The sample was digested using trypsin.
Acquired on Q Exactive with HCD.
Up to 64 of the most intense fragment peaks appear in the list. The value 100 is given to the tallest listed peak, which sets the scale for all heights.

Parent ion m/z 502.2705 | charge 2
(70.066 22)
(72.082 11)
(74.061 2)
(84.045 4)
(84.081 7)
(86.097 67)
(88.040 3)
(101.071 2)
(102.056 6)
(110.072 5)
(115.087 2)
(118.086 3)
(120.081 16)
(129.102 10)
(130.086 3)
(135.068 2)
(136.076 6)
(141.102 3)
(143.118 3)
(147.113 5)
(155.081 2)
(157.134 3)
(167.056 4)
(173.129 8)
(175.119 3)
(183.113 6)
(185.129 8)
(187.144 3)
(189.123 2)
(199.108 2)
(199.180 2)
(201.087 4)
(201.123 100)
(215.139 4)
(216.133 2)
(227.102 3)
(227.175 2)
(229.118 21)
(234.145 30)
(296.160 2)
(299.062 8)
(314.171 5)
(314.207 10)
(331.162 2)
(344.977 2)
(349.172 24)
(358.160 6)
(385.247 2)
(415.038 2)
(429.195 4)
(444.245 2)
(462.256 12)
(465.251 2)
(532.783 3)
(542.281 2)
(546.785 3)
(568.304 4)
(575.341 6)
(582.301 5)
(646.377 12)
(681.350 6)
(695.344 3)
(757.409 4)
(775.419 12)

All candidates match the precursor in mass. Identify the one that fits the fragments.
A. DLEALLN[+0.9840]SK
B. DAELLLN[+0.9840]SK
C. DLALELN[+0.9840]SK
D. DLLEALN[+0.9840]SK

A
Matching b and y ions: 11 for A, 7 for B, 7 for C and 7 for D.

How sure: 0.99
Labelled peaks: imm. E-18 at 84.045 | imm. K-17 at 84.081 | imm. L/I at 86.097 | a_1 at 88.040 | imm. E at 102.056 | y_1-18 at 129.102 | y_1-17 at 130.086 | y_1 at 147.113 | int AL-28 at 157.134 | int AL at 185.129 | int LL-28 at 199.180 | int EA at 201.087 | a_2 at 201.123 | y_2-18 at 216.133 | int LL at 227.175 | b_2 at 229.118 | y_2 at 234.145 | int LEA-18 at 296.160 | int LEA at 314.171 | y_3-18 at 331.162 | y_3 at 349.172 | b_3 at 358.160 | b_4 at 429.195 | y_4-18 at 444.245 | y_4 at 462.256 | b_5 at 542.281 | y_5 at 575.341 | y_6 at 646.377 | y_7-18 at 757.409 | y_7 at 775.419